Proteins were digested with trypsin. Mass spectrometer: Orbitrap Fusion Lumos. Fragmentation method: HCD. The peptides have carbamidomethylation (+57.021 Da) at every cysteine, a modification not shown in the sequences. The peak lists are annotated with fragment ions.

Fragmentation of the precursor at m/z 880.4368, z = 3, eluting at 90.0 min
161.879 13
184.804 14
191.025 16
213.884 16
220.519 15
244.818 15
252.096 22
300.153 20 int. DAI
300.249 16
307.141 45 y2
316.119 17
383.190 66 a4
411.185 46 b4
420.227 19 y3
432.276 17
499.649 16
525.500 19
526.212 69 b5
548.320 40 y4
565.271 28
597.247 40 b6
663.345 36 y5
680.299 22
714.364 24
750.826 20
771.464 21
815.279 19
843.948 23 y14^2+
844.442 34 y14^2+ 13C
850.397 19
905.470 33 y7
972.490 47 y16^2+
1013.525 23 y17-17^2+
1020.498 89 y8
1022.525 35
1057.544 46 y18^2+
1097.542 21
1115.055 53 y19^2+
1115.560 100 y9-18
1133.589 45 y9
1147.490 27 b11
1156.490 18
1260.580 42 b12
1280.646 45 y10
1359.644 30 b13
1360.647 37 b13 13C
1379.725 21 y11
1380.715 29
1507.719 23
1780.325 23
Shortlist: {"[Gln->pyro-Glu]-QDAIDAVEQHGIVFIDEIDKICK": "very high, 99%"}
PTMs: cyclisation to pyroglutamate on the N-terminus | Theoretical neutral mass: 2638.2949 Da | Bond coverage: 15 of 22 | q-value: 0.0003 | Residues whose order the peaks leave open: Q1-I4, E8-Q9, H10-G11, E17-I18, C22-K23